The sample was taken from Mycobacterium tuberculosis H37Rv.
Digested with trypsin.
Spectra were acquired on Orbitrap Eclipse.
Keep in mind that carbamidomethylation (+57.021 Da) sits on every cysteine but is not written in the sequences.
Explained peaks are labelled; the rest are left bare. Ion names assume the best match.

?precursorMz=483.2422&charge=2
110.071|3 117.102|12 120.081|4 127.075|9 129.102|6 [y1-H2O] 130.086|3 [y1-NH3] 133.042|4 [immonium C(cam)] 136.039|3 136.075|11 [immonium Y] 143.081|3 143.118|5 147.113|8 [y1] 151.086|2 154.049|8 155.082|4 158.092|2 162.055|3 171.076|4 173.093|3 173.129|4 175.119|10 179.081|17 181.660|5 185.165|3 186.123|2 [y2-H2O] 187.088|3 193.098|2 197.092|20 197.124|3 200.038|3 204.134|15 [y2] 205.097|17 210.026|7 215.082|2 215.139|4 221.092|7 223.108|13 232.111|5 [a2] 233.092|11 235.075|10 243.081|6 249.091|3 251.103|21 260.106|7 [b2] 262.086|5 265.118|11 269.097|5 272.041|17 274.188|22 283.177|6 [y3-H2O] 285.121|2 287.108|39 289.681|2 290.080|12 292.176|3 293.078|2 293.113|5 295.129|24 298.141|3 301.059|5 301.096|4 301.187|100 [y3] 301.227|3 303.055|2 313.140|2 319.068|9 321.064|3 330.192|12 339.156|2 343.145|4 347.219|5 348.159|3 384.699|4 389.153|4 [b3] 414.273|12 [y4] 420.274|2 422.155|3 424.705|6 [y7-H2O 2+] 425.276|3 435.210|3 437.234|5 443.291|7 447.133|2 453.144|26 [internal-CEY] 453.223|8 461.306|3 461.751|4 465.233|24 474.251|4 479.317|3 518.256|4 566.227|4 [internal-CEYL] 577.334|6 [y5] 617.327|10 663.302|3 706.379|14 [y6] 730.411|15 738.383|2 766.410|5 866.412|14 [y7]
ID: VCEYLPGK
Estimated confidence: 0.99
Modified residues: only the fixed ones
Monoisotopic mass: 964.4688 Da
Taxon: Mycobacterium tuberculosis